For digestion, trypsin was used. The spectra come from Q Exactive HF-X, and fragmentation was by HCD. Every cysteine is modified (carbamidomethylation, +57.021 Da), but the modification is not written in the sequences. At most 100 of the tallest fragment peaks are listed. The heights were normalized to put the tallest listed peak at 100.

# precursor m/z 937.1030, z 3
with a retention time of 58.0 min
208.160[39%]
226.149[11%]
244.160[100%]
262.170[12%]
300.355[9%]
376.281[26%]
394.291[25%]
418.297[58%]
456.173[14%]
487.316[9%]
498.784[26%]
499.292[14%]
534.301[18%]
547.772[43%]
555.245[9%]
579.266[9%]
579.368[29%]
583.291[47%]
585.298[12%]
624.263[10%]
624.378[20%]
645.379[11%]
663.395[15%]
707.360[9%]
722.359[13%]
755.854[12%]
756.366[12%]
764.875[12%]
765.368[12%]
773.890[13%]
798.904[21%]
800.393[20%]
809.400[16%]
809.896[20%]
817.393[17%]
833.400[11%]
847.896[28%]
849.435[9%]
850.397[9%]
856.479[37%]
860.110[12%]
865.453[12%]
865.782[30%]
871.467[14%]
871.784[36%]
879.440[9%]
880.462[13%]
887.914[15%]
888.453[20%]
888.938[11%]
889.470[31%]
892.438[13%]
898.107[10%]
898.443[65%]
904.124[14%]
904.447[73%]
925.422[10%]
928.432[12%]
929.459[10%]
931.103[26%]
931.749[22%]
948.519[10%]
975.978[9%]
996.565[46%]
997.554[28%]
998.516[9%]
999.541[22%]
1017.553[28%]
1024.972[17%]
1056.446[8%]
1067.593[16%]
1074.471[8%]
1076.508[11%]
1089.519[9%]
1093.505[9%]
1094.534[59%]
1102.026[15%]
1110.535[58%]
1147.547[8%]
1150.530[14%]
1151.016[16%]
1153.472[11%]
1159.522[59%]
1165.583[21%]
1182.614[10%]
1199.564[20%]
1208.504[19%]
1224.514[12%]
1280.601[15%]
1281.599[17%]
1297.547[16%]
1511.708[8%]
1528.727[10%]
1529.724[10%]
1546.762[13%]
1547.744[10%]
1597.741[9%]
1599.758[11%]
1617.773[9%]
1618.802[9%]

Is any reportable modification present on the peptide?
Modified: yes (a SILAC label on K2, a SILAC label on K3, phosphorylation on S10, phosphorylation on S21 and a SILAC label on K25).

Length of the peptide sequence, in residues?
25 residues in total.

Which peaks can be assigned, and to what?
208.160 (y2), 244.160 (b2-H2O), 262.170 (b2), 376.281 (b3-H2O), 394.291 (b3), 418.297 (y4), 456.173 (int(PGDGE)), 487.316 (y5-H3PO4), 498.784 (y9-H3PO4²⁺), 534.301 (y10-H3PO4²⁺), 547.772 (y9²⁺), 555.245 (int(PGDGEV)), 583.291 (y10²⁺), 585.298 (y5), 624.378 (y6-H3PO4), 645.379 (b6-H2O), 663.395 (b6), 722.359 (y6), 755.854 (y13²⁺), 773.890 (b15-H3PO4²⁺), 798.904 (y15-H3PO4²⁺), 809.400 (b16-H3PO4²⁺), 809.896 (b16-H3PO4²⁺+i), 833.400 (y7-NH3), 847.896 (y15²⁺), 904.447 (precursor-H3PO4³⁺), 931.103 (precursor-H2O³⁺), 948.519 (b9), 996.565 (y9-H3PO4), 1017.553 (b10-H3PO4), 1024.972 (y19-H3PO4²⁺), 1067.593 (y10-H3PO4), 1076.508 (y9-H2O), 1094.534 (y9), 1147.547 (y10-H2O), 1159.522 (y22-H3PO4²⁺), 1165.583 (y10), 1182.614 (y11-H3PO4), 1208.504 (y22²⁺), 1280.601 (y11), 1281.599 (b12-H2O), 1511.708 (b14-H2O), 1529.724 (b14), 1546.762 (b15-H3PO4), 1597.741 (y14), 1617.773 (b16-H3PO4)

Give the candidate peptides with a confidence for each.
EK(+4)K(+4)PGDGEVS(ph)PSTEDAPFQHS(ph)PLGK(+4)
Confidence: near certain, 99%

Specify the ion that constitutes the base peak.
m/z: 244.160 | Ion: b2-H2O | Description: the first 2 residues (EK), charge 1+ after loss of water

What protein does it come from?
Germinal-center associated nuclear protein (MCM3AP, O60318), residues 518 to 542.

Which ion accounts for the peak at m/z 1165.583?
The identity of the m/z 1165.583 peak is y10: the last 10 residues (APFQHSPLGK), charge 1+.